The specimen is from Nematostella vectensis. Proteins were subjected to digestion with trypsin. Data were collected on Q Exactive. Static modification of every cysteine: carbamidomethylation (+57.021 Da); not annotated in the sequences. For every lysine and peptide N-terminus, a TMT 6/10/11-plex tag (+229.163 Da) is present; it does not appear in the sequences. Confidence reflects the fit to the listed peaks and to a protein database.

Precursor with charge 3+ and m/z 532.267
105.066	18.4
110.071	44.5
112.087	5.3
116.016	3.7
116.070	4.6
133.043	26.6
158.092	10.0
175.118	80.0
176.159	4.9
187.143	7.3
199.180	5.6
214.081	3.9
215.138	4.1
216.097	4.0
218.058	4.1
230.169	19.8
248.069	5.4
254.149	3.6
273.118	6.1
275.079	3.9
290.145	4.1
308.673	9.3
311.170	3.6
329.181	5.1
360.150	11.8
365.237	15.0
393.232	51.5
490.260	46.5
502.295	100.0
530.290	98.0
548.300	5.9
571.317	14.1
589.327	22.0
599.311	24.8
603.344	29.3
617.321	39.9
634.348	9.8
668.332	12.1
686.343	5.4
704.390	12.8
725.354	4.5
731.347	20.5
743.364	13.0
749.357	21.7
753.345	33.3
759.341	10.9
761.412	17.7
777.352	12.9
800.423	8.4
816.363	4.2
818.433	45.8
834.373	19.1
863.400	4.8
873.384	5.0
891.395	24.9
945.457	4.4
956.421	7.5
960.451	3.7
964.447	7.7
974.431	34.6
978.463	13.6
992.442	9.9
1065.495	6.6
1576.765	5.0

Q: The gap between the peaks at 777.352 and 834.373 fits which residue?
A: The residue matching the gap of 57.021 is glycine (G), residue mass 57.021.

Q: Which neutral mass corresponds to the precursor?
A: It comes to 1593.779 Da, via (m/z − 1.00728) × 3.

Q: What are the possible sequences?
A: YHSCGGTLISDR
Match confidence: very high, 99%

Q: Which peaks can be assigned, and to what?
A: y1 +R = 175.118, y2 +D = 290.145, y4 +IS = 490.260, y5 +L = 603.344, y6 +T = 704.390, y7 +G = 761.412, y8 +G = 818.433, y9 +C = 978.463, y10 +S = 1065.495, b1 +Y = 393.232, b2 +H = 530.290, b3 +S = 617.321, b4 +C = 777.352, b5 +G = 834.373, b6 +G = 891.395, b7 +T = 992.442, y1-NH3 = 158.092, y2-NH3 = 273.118, y3-NH3 = 360.150, y8-H2O = 800.423, y9-H2O = 960.451, b3-H2O = 599.311, b4-H2O = 759.341, b5-H2O = 816.363, b6-H2O = 873.384, b7-H2O = 974.431, a1 = 365.237, a2 = 502.295, a3 = 589.327, a4 = 749.357, a6 = 863.400, a7 = 964.447, internal-TL-CO = 187.143, internal-TL = 215.138, internal-GGT = 216.097, internal-CG = 218.058, internal-SC = 248.069, internal-CGG = 275.079, internal-GGTL = 329.181, H immonium = 110.071, R-NH3 immonium = 112.087, C(cam) immonium = 133.043, intact tag = 230.169

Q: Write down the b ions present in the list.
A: b1, b2, b3, b4, b5, b6 and b7.

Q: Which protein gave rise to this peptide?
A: Peptidase S1 domain-containing protein (NEMVEDRAFT_v1g124772, A7SNF5), residues 40 to 51.

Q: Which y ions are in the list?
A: y1, y2, y4, y5, y6, y7, y8, y9 and y10.

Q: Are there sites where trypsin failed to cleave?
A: None were missed.